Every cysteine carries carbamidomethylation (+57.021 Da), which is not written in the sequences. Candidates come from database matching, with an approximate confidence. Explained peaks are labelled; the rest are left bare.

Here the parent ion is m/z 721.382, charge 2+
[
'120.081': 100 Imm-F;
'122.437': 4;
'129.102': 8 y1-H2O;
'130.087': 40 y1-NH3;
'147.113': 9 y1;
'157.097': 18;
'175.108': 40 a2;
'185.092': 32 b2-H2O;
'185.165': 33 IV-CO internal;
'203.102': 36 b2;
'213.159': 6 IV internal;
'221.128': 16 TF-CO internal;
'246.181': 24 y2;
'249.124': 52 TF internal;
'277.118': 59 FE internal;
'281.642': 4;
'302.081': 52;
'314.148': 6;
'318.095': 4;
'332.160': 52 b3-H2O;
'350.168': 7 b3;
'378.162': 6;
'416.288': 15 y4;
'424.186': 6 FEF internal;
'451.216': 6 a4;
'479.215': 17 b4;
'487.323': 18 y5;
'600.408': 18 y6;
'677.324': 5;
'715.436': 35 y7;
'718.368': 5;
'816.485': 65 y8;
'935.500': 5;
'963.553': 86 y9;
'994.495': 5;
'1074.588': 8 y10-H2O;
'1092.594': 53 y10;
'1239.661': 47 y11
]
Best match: TTFEFTDIAGIVK
How sure: firm, 99%
Elemental formula: C67H104N14O21 | Intensity explained: 88% | Cleavages seen: 10 of 12

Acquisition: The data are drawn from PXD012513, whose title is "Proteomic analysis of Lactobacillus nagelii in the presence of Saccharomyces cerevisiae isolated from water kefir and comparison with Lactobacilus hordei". Recorded for this sample: organism: Liquorilactobacillus hordei; strain: TMW 1.1822; material: whole culture cells; treatment: none (single culture); time: 10 hour; medium: water kefir medium. Digestion was done with trypsin. Data were collected with HCD fragmentation on Q Exactive HF.